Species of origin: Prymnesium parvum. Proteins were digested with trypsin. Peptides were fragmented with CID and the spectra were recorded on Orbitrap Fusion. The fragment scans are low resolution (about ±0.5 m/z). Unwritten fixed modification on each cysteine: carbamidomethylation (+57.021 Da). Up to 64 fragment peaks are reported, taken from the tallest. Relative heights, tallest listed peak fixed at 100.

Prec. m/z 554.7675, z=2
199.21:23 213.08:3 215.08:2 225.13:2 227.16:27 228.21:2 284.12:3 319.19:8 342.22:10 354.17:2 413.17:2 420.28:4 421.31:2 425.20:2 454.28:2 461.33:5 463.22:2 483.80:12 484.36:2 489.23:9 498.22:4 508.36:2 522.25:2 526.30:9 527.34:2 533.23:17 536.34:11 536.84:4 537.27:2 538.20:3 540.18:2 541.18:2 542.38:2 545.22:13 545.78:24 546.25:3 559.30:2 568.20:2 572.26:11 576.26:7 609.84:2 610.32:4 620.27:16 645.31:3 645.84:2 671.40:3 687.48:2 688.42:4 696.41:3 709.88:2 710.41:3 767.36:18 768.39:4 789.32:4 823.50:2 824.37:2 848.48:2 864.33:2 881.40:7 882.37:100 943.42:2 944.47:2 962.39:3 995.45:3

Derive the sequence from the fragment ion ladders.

Taking the precursor at m/z 554.7675 with its charge of 2+, we get a neutral mass of 1107.520 Da.

Starting from water plus a proton (19.018), the y series reads from the C-terminus:
y? 533.23: +514.21 = a gap of unknown composition
y? 620.27: +87.04 = S
y? 767.36: +147.09 = F
y? 882.37: +115.01 = D
y? 995.45: +113.08 = L/I
Delta mass, final y ion to intact peptide (MH+): 113.08 = L/I

b ladder as read from the N-terminus, with a proton (1.007) as the base:
b2 227.16: +226.15 = a mass that would fit E + P, or L/I + L/I
b3 342.22: +115.06 = D
b4 489.23: +147.01 = F
b5 576.26: +87.03 = S
b? 962.39: +386.13 = a gap of unknown composition
Final b -> MH+ less water: 128.13 = K/Q

So far the sequence reads LLDFS<386.13>(K/Q), with masses in place of the unread parts. Leu and Ile weigh the same, so both are written L.

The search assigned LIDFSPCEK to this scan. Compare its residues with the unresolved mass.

386.13 Da is PC[Carbamidomethyl]E, whose residues add up to 386.126.
Calculated mass 1107.527 Da; observed 1107.520 Da.

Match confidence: 99%
Explained peaks:
199.21 → a2
227.16 → b2
342.22 → b3
489.23 → b4
498.22 → y8++
533.23 → y4
545.78 → precursor-H2O++
576.26 → b5
620.27 → y5
645.31 → a6
767.36 → y6
768.39 → y6 13C
864.33 → y7-H2O
882.37 → y7
962.39 → b8
995.45 → y8